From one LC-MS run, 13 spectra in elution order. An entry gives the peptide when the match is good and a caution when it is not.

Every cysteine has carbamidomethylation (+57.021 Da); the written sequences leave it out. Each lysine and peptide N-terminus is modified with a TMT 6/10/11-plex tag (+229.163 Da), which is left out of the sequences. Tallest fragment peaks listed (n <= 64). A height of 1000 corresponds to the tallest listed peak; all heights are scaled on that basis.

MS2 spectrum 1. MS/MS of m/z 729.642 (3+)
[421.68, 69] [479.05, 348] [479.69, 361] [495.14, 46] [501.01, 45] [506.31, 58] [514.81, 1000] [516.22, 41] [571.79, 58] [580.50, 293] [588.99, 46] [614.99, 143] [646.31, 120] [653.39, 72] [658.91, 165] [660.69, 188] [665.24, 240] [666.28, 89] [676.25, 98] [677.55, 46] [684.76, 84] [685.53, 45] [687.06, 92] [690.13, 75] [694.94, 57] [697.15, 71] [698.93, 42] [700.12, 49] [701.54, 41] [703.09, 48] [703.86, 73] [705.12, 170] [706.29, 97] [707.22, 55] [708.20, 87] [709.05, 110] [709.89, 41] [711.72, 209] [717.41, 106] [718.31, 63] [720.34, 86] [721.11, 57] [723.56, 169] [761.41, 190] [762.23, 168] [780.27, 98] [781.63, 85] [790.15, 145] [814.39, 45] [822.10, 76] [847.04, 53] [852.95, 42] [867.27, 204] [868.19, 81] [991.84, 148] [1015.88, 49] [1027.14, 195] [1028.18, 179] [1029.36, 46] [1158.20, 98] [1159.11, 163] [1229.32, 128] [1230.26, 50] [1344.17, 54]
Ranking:
- CTLTHDAMCSDGLCCR as its M+1 isotope (confident, 99%)
Monoisotopic mass: 2184.9046 Da
Peak identities:
b5^2 421.68
b6^2 479.69
y3 495.14
b7^2 514.81
b8^2 580.50
y10^2 614.99
b9^2 660.69
y5 665.24
y5+i 666.28
b4-H2O 687.06
b10^2 703.86
b4 705.12
b4+i 706.29
b11^2 761.41
y6 780.27
b12^2 790.15
y7 867.27
y7+i 868.19
y8 1027.14
y9 1158.20
y10 1229.32
y10+i 1230.26
y11 1344.17

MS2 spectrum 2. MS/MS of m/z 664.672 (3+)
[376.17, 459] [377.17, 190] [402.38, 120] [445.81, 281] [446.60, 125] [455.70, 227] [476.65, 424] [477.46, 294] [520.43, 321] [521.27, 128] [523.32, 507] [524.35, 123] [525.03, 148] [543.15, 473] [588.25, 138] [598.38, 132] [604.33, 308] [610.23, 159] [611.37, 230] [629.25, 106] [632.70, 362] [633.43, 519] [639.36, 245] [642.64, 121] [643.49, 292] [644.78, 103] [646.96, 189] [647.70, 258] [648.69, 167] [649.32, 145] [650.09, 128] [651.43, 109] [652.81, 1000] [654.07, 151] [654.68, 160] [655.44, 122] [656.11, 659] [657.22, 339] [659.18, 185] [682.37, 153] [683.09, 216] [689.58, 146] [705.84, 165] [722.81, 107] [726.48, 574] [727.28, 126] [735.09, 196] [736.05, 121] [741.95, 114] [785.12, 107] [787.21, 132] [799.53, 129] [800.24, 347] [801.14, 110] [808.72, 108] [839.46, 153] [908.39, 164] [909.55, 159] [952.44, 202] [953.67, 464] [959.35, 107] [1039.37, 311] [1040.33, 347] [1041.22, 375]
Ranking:
- M(ox)QSTGSAMPASSSFK as its M+1 isotope (tentative, 60%)
- MQSTGSAM(ox)PASSSFK as its M+1 isotope (tentative, 40%)
Same sequence; the site is what is uncertain.
Source protein: Centrosomal protein of 170 kDa (Cep170, Q6A065)
Position in protein: 1258-1272
Protein's organism: Mus musculus
Peak identities under the best match:
y1 376.17
y7^2 476.65
b8^2 520.43
y2 523.32
y2+i 524.35
b10^2 604.33
y3 610.23
b11^2 647.70
b7 908.39
y7 952.44
b8 1039.37

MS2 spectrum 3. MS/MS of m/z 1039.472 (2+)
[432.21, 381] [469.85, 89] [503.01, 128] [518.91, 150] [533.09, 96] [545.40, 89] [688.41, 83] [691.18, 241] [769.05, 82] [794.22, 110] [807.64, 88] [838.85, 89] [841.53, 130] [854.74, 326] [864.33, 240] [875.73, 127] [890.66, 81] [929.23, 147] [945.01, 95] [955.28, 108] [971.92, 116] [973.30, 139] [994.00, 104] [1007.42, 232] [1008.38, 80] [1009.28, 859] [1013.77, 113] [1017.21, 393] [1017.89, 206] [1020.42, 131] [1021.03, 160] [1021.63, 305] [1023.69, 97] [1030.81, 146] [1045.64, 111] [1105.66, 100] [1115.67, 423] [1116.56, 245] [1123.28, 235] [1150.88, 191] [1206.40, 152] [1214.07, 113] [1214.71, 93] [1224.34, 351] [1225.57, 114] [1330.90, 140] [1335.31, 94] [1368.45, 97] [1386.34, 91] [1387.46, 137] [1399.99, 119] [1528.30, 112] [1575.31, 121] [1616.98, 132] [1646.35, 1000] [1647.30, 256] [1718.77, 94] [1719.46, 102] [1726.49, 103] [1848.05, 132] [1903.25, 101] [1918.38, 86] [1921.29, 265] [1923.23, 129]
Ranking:
- SDAGMYTCVGTNMVGER as its M+1 isotope (tentative, 60%)
- SDAGMYTCVGTN(deam)MVGER (tentative, 40%)
Deamidation and a 13C precursor both add about 1 Da.
Peak identities under the best match:
b2 432.21
y6-NH3 688.41
b5 691.18
b6 854.74
b7 955.28
b8 1115.67
b8+i 1116.56
b9 1214.71

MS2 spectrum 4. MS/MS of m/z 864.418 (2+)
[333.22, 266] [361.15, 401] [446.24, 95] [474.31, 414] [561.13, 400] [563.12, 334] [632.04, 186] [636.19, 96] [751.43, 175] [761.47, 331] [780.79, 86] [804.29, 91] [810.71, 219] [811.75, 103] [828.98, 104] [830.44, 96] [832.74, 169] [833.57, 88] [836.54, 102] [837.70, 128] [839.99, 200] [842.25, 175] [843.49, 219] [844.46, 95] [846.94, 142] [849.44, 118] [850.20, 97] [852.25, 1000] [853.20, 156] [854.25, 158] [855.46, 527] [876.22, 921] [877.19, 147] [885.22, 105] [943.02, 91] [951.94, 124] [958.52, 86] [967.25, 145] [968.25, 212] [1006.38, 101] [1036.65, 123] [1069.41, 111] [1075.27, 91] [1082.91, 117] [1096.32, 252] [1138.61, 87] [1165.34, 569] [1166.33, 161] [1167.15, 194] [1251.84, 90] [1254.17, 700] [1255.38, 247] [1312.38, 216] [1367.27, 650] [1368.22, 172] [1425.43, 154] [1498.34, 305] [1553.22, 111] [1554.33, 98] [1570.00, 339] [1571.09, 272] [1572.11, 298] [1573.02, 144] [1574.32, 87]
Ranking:
- MISAEDCEFIQR (confident, 99%)
Monoisotopic mass: 1726.8221 Da
Peak identities:
a1 333.22
b1 361.15
a2 446.24
b2 474.31
b3 561.13
y4 563.12
b4 632.04
b5 761.47
y6 852.25
y6+i 853.20
parent-H2O^2 855.46
b6 876.22
b6+i 877.19
y7 967.25
y8 1096.32
b8 1165.34
b8+i 1166.33
y9 1167.15
y10 1254.17
b9 1312.38
y11 1367.27
y11+i 1368.22
b10 1425.43

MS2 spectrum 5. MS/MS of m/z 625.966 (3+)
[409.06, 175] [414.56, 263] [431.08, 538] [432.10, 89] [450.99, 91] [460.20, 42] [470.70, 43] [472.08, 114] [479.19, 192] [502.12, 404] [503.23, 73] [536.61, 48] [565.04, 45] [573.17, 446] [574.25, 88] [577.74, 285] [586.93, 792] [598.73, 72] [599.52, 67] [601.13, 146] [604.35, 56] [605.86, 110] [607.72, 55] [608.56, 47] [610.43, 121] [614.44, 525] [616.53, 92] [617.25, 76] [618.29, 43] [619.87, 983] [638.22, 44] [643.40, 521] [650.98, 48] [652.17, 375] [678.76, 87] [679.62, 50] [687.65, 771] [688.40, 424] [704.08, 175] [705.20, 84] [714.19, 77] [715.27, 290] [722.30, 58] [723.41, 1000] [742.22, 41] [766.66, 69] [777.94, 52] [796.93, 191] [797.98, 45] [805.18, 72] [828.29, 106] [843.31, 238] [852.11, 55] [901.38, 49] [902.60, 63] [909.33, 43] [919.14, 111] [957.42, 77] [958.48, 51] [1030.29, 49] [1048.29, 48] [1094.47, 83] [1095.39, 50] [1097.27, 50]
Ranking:
- GGAGENLENTMAAFQH (confident, 99%)
Monoisotopic mass: 1874.8784 Da
Peak identities:
b7^2 414.56
y3 431.08
y3+i 432.10
y8^2 460.20
b4 472.08
b8^2 479.19
y4 502.12
y4+i 503.23
y5 573.17
y5+i 574.25
b10-H2O^2 577.74
b10^2 586.93
b5 601.13
parent-H2O^3 619.87
y11^2 638.22
b11-H2O^2 643.40
b11^2 652.17
b12-H2O^2 678.76
b12^2 687.65
y6 704.08
y6+i 705.20
b6 715.27
b13^2 723.41
y14^2 766.66
b14^2 796.93
y7 805.18
b7 828.29
y8 919.14
b8 957.42
b8+i 958.48
y9-H2O 1030.29
y9 1048.29

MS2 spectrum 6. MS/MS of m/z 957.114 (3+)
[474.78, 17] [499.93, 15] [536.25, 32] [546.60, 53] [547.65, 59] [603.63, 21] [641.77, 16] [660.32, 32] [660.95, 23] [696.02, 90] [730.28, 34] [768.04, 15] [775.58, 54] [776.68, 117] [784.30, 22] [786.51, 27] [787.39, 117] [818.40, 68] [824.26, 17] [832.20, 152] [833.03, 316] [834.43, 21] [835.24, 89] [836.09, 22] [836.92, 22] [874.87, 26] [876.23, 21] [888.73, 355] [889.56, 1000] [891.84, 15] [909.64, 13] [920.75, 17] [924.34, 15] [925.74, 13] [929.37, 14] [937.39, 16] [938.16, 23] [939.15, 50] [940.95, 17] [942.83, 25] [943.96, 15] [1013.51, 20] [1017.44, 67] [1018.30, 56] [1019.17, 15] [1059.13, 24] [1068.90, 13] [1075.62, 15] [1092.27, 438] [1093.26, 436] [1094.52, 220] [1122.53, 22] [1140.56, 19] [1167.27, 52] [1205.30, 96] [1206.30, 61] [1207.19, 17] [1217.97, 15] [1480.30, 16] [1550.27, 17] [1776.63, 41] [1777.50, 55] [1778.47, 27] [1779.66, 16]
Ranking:
- CNSHGYIEEACIIPCPSDCK as its M+1 isotope (fairly confident, 90%)
Monoisotopic mass: 2867.3116 Da
Peak identities:
y2 536.25
y7^2 546.60
b10^2 696.02
b12^2 832.20
y5 835.24
y5+i 836.09
b13^2 888.73
b15^2 1017.44
y7 1092.27
y8 1205.30
y8+i 1206.30
b13 1776.63
b13+i 1777.50

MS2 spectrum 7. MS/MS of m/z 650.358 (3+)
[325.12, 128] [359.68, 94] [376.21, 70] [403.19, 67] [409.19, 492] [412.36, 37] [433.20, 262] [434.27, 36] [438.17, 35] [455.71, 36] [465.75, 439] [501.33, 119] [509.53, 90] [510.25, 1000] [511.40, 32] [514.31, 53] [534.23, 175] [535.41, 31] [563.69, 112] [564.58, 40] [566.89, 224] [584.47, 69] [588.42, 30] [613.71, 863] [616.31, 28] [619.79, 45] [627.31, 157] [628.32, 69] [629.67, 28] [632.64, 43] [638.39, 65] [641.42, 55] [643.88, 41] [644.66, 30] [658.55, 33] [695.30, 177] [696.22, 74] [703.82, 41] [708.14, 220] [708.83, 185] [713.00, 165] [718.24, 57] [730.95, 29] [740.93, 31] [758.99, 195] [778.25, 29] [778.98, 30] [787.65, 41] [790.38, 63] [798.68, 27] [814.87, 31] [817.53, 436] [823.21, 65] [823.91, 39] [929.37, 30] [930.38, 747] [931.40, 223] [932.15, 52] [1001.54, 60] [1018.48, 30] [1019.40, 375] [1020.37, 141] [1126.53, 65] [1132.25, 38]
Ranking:
- YNPNVLPVQ(deam)CTGK (fairly confident, 95%)
Monoisotopic mass: 1948.0494 Da
Peak identities:
b4^2 359.68
y1 376.21
b5^2 409.19
y2 433.20
y2+i 434.27
b6^2 465.75
y7-H2O^2 501.33
y7^2 510.25
b7^2 514.31
y3 534.23
y3+i 535.41
b8^2 563.69
y8^2 566.89
y9^2 616.31
b10^2 708.14
y11-H2O^2 713.00
b4 718.24
b11^2 758.99
b5 817.53
b6 930.38
b6+i 931.40
y7 1019.40
y7+i 1020.37
b8 1126.53

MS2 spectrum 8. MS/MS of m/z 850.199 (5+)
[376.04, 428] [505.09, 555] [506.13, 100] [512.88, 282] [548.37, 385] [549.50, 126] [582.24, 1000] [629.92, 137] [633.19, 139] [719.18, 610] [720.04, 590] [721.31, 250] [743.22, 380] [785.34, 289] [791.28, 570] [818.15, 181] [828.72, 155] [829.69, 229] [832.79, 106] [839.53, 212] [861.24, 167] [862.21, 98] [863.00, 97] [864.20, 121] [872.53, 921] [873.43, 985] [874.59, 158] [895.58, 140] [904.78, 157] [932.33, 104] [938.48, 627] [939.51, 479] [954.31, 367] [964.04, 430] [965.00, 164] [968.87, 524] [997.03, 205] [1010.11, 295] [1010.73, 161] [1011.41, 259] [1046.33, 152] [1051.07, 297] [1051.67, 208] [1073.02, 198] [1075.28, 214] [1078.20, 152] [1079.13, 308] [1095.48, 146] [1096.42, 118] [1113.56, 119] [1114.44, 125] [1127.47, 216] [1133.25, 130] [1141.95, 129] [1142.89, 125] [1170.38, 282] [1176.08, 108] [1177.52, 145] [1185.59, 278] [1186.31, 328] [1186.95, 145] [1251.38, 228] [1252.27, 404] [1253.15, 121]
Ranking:
- TPGDFNYAYQKPENAAGSPDEEDYDYESQEK as its M+2 isotope (fairly confident, 85%)
- none of these (doubtful, 15%)
Monoisotopic mass: 4243.9591 Da
Source protein: Microtubule-associated protein 1B (Map1b, P14873)
Position in protein: 1860-1890
Protein's organism: Mus musculus
Peak identities:
y1 376.04
y2 505.09
y2+i 506.13
y3 633.19
b6 861.24
b6+i 862.21
b11^2 872.53
y13^2 938.48
y15^2 1010.11
b15^2 or b8-NH3 1078.20
b8 1095.48
b8+i 1096.42
b16^2 1113.56
y7 1127.47
b17^2 1141.95
b18^2 1185.59
y20^2 1251.38

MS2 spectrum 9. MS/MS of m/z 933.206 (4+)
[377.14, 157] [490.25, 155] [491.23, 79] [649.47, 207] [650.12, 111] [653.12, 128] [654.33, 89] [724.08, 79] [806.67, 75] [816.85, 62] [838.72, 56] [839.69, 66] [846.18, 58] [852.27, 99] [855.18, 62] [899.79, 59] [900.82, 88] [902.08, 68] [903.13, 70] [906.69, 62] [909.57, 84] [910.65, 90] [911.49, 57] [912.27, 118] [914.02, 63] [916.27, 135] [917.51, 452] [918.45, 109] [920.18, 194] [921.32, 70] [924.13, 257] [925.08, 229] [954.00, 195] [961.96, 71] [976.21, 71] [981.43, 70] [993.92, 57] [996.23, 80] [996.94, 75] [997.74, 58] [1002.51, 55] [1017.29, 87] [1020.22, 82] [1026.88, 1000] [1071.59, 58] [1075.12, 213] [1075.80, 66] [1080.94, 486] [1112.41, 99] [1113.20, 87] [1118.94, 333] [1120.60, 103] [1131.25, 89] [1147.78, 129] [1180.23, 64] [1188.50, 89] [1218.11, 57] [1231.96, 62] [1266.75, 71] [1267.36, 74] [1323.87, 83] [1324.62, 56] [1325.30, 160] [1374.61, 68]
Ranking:
- SVISNPNENLINSNPVHNSDSANTEQAYLSDR as its M+1 isotope (tentative, 60%)
- SVISN(deam)PNENLINSNPVHNSDSANTEQAYLSDR (doubtful, 10%)
- SVISNPN(deam)ENLINSNPVHNSDSANTEQAYLSDR (doubtful, 5%)
- none of these (doubtful, 25%)
Deamidation and a 13C precursor both add about 1 Da.
Peak identities under the best match:
y3 377.14
y4 490.25
b10^2 649.47
y5 653.12
y7 852.27
y17^2 954.00
y8 981.43
y18^2 1002.51
b20^2 1188.50
b24^2 1374.61

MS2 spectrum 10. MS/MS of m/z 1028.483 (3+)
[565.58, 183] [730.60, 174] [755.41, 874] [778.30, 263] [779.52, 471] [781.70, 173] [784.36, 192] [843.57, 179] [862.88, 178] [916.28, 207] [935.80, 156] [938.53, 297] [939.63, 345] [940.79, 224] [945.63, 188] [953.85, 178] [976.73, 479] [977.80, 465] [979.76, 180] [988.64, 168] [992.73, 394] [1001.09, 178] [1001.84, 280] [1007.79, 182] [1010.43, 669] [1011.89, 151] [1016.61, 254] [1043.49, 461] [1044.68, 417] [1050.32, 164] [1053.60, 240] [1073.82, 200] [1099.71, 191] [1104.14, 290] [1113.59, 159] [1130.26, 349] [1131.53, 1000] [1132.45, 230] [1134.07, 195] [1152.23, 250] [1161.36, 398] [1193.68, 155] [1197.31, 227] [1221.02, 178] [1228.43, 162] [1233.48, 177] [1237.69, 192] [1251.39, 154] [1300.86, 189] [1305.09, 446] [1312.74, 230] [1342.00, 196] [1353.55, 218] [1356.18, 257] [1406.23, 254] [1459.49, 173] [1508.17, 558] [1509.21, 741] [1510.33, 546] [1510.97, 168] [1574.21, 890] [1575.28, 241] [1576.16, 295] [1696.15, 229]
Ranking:
- DAPEMAAQSPCSVPSQGSN(deam)PSFFSTPR as its M+1 isotope (doubtful, 25%)
- DAPEMAAQSPCSVPSQGSNPSFFSTPR as its M+2 isotope (doubtful, 20%)
- none of these (tentative, 55%)
Deamidation and a 13C precursor both add about 1 Da.
Peak identities under the best match:
y14^2 755.41
b13-H2O^2 778.30
y8 938.53
y18^2 976.73
b8 1043.49
y9 1053.60
b9-NH3 1113.59
y11 1197.31
y23^2 1221.02
b25^2 1406.23

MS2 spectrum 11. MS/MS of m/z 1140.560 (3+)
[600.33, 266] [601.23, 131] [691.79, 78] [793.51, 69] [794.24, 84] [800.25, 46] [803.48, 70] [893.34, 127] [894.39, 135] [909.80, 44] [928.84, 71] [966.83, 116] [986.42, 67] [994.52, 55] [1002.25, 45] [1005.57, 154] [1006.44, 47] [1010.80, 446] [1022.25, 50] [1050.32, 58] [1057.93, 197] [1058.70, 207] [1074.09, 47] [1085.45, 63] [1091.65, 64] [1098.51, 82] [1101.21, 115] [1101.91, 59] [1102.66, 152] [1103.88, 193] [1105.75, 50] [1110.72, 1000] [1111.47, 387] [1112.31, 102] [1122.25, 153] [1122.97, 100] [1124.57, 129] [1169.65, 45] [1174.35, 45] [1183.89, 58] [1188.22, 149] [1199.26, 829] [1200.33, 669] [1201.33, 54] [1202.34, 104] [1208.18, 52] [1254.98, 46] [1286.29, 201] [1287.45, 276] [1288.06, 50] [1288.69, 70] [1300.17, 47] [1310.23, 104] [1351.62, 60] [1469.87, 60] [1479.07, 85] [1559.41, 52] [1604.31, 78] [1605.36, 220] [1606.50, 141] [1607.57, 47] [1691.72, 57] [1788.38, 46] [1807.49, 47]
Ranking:
- AIQAGCSQEEDSVSLQSLSPPPSTGSLSNSR as its M+1 isotope (fairly confident, 90%)
Monoisotopic mass: 3417.6521 Da
Peak identities:
y12^2 600.33
b16^2 966.83
y10 1005.57
y10+i 1006.44
b17^2 1010.80
b18-H2O^2 1057.93
y21^2 1058.70
y11-NH3 1085.45
y11 1102.66
b19^2 1110.72
y22^2 1122.97
b9 1174.35
y12 1199.26
y12+i 1200.33
b27^2 1479.07
b14 1691.72

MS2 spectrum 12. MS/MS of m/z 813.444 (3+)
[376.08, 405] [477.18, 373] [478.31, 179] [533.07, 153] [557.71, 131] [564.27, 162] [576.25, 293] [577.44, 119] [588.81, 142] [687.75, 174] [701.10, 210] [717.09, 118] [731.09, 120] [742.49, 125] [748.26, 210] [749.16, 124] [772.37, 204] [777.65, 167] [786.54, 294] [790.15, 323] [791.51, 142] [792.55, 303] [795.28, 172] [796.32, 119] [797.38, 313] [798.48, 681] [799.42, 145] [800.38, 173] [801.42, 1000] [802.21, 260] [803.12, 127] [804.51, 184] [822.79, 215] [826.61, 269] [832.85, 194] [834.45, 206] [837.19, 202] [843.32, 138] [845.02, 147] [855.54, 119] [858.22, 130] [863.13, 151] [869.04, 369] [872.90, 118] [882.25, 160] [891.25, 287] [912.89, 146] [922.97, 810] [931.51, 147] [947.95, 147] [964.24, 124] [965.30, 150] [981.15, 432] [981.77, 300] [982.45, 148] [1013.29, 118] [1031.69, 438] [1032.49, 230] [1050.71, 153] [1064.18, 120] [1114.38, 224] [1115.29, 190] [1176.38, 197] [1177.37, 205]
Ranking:
- LPSSGEAAATPTMSMTVVTK as its M+1 isotope (leaning, 75%)
- none of these (doubtful, 25%)
Peak identities:
y1 376.08
y2 477.18
b10^2 557.71
y3 576.25
y3+i 577.44
y12^2 748.26
b6 800.38
b17^2 931.51
b18^2 981.15
b9 1013.29
b19^2 1031.69
b10 1114.38
b10+i 1115.29

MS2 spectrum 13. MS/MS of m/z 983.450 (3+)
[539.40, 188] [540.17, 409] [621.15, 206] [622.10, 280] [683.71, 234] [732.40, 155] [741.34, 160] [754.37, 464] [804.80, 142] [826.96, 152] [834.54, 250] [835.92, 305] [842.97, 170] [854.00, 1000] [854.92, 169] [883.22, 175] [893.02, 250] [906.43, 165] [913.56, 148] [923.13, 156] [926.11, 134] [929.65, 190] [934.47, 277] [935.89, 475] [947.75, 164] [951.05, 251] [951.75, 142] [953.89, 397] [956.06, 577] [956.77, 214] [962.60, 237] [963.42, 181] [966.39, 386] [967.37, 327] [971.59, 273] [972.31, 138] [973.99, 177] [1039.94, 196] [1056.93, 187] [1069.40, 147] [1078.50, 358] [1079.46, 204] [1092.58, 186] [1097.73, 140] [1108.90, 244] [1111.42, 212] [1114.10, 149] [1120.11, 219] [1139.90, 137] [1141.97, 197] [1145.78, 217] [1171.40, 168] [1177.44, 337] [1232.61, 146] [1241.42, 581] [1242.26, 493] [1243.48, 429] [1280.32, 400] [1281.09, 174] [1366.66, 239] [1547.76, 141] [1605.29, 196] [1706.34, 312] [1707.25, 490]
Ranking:
- YTPYPNLYPDQSPSEDWTMEER as its M+1 isotope (tentative, 60%)
- none of these (tentative, 40%)
Peak identities:
y11^2 683.71
b4 754.37
y14^2 854.00
y7 966.39
b16-H2O^2 or y17-H2O^2 1039.94
b7 1078.50
b7+i 1079.46
y18^2 1097.73
b17^2 1141.97
b8 1241.42
b8+i 1242.26
y11 1366.66

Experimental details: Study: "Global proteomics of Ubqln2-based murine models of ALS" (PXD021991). The study's record names Homo sapiens and Mus musculus. The peptides result from digestion with trypsin. Precursor fragmentation: CID. Fragment tolerance: 0.5 m/z.